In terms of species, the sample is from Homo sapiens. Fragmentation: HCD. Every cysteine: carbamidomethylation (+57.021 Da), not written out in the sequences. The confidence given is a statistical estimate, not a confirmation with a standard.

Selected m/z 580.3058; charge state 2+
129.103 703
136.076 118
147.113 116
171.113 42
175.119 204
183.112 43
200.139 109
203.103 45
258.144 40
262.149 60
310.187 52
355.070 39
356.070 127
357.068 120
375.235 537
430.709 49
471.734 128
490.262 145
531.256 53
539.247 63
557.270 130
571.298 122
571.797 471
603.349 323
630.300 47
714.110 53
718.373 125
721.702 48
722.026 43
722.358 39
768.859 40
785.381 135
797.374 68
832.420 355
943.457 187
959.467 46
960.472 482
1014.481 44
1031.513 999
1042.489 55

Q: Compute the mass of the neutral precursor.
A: It comes to 1158.597 Da, via (m/z − 1.00728) × 2.

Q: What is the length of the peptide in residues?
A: Peptide length = 10 residues.

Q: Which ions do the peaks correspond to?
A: 175.119: y1 | 262.149: y2 | 375.235: y3 | 490.262: y4 | 603.349: y5 | 718.373: y6 | 832.420: y7 | 960.472: y8 | 1031.513: y9 | 200.139: b2 | 557.270: b5 | 785.381: b7 | 943.457: y8-NH3 | 471.734: y8-H2O++ | 1014.481: y9-NH3 | 183.112: b2-NH3 | 310.187: b3-H2O | 571.298: p-H2O++ | 571.797: p-NH3++

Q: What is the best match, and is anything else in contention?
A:
1. KAQNDLDISR | 99%

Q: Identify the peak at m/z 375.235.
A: At m/z 375.235: y3, corresponding to the last 3 residues (ISR), charge 1+.